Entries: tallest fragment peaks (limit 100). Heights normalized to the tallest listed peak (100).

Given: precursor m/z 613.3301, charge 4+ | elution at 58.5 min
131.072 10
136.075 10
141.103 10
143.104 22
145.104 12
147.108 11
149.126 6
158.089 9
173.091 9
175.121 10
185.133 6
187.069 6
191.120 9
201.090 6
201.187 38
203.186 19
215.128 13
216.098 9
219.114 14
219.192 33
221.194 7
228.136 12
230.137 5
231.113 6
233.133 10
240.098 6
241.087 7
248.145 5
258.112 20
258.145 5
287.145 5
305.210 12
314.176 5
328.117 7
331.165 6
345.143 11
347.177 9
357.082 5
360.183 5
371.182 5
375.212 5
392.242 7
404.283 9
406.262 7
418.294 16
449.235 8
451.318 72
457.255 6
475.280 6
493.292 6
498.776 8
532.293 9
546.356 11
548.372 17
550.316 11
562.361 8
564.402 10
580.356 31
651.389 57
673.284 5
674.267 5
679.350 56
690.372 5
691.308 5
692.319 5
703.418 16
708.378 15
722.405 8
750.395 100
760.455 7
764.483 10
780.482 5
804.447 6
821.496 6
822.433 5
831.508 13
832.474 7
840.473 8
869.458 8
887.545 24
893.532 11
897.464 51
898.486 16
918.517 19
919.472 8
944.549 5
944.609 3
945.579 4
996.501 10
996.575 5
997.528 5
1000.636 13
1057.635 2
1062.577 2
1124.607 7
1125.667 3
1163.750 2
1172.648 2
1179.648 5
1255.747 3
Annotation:
  305.210 cleaved tag
  345.143 SQE internal
  392.242 b1
  451.318 y1
  475.280 b2-H2O
  493.292 b2
  532.293 b3-H2O
  550.316 b3
  562.361 y2-H2O
  580.356 y2
  651.389 y3
  679.350 b4
  750.395 b5
  764.483 y4
  893.532 y5
  897.464 b6
  1124.607 b8
  1179.648 y8
Matches:
1. (itraq8)-STGEAFVQFASQEIAEK(itraq8) | 0.99
Modifications: an iTRAQ 8-plex tag on the N-terminus and an iTRAQ 8-plex tag on K17 | Monoisotopic mass: 2449.2950 Da | Mass error: -1.5 ppm | Share of listed intensity explained: 39% | Cleavages seen: 13 of 16 | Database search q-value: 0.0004 | Measured neutral mass: 2449.291 Da | Order taken from the database: V7-Q8, A10-Q12

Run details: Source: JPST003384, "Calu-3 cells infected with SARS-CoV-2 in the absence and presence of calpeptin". The biological material was derived from Homo sapiens. Conditions of this sample: strain: Calu-3; material: cells. Proteins were cut into peptides with trypsin. MS used: TripleTOF 5600.